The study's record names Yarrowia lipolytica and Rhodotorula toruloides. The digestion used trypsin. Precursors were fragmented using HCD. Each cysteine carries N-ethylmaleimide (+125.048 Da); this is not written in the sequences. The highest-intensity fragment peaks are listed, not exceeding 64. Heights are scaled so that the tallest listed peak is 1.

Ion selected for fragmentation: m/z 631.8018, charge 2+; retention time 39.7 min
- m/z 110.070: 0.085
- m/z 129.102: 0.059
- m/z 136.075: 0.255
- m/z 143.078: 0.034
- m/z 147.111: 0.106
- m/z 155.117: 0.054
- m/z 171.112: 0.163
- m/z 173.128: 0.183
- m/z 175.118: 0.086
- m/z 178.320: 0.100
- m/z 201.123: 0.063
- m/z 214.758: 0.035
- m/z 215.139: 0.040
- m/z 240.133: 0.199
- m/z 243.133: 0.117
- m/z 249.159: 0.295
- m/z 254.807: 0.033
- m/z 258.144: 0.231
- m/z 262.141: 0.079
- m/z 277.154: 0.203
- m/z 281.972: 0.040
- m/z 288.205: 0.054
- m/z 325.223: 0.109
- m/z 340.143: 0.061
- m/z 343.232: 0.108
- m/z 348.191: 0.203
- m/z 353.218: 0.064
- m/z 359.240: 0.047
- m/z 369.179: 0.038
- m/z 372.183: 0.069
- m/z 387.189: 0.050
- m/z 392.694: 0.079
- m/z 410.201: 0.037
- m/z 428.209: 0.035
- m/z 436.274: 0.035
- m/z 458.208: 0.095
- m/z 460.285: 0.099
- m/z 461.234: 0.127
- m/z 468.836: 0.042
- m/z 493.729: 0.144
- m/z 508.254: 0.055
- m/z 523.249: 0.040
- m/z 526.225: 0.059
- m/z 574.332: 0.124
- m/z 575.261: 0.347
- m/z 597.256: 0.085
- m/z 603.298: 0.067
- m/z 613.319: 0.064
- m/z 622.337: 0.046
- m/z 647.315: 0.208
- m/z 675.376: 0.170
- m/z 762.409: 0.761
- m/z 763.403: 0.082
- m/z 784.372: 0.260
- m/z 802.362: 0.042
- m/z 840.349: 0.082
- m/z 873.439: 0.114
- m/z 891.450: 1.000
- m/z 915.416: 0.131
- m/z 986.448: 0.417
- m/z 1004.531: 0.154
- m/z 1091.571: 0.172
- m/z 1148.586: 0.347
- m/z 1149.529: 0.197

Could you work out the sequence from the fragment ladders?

The precursor, m/z 631.8018 with charge state 2+, has neutral mass 1261.589 Da.

The y-ion series, read from the C-terminus, with a start of 19.018 (water plus a proton):
y1 147.111: +128.093 = K
y2 262.141: +115.030 = D
y4 461.234: +199.093 = maybe A + Q; order not shown
y5 647.315: +186.081 = W
y6 784.372: +137.057 = H
y7 915.416: +131.044 = M
y8 986.448: +71.032 = A
y9 1149.529: +163.081 = Y
MH+ minus the last y ion: 113.07 = L/I

The b ladder begins at 1.007 (a proton) and is read from the N-terminus:
b2 277.154: +276.147 = maybe L/I + Y; order not shown
b3 348.191: +71.037 = A
b(n) 802.362: +454.171 = a gap, not read here

Combined: LYAMHW[199.093]DK. These steps give only the mass of each gap. L is written for L/I.

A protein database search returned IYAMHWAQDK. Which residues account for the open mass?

AQ weighs 199.096, for the gap of 199.093.
The peptide's calculated mass is 1261.591 Da.

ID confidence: 99%
Annotation: 147.111: y1, 262.141: y2, 461.234: y4, 647.315: y5, 784.372: y6, 392.694: y6++, 915.416: y7, 458.208: y7++, 986.448: y8, 493.729: y8++, 1149.529: y9, 575.261: y9++, 277.154: b2, 348.191: b3, 802.362: b6, 129.102: y1-H2O, 372.183: y3-H2O, 428.209: b7-H2O++, 249.159: a2, 340.143: internal-AMH, 526.225: internal-AMHW, 110.070: imm. H, 136.075: imm. Y
Another precursor seems to contribute: IGSIESTNTALR (2+), giving 171.112: b2, 175.118: y1, 258.144: b3, 288.205: y2, 359.240: y3, 460.285: y4, 574.332: y5, 675.376: y6, 762.409: y7, 891.450: y8, 1004.531: y9, 1091.571: y10, 1148.586: y11